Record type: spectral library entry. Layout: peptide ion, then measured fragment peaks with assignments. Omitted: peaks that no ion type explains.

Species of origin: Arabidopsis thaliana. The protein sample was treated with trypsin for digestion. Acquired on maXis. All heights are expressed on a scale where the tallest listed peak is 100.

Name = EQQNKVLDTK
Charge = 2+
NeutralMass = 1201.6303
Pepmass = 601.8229
mass/charge|Int. %|Annotation
230.150|35.77|y2-H2O
240.100|54.00|b2-H2O
243.107|33.77|int(QN)
243.142|24.68|int(NK)
248.161|93.38|y2
363.186|78.00|y3
368.155|46.15|b3-H2O
458.258|29.00|y4-H2O
476.272|83.38|y4
483.181|25.64|b4-NH3
575.339|100.00|y5
703.430|26.90|y6
817.475|79.85|y7
928.502|56.82|y8-NH3
937.461|70.87|b8-H2O
How sure: 99%